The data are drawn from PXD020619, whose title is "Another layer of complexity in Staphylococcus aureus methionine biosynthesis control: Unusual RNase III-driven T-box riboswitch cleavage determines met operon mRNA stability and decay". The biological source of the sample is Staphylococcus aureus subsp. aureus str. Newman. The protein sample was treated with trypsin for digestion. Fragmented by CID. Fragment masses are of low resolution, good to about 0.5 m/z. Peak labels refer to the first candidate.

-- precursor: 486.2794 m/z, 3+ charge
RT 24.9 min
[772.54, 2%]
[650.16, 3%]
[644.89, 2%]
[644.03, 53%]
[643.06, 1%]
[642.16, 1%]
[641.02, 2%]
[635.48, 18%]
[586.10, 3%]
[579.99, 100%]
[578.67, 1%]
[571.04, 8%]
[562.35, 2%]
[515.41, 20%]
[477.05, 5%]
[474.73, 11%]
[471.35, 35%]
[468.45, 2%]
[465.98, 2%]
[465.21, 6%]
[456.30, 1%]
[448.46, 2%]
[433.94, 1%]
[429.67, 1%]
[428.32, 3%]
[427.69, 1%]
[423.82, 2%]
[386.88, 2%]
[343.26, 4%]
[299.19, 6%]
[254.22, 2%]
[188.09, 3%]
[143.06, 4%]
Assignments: 143.06 [a1] | 299.19 [b2] | 343.26 [b5²⁺] | 428.32 [b3] | 448.46 [b7²⁺] | 465.21 [y8²⁺] | 515.41 [y9²⁺] | 562.35 [y5] | 571.04 [y10-H2O²⁺] | 579.99 [y10²⁺] | 644.03 [y11²⁺] | 772.54 [y7]
Ranked matches:
#1 (cam)-IQETRPLSATKR 0.85
#2 another sequence or form 0.15
Cleavages seen: 6 of 11
Protein: Small ribosomal subunit protein uS17 (rpsQ, A6QJ83)
Residues: 63-74
Taxon: Staphylococcus aureus
Observed mass: 1455.816 Da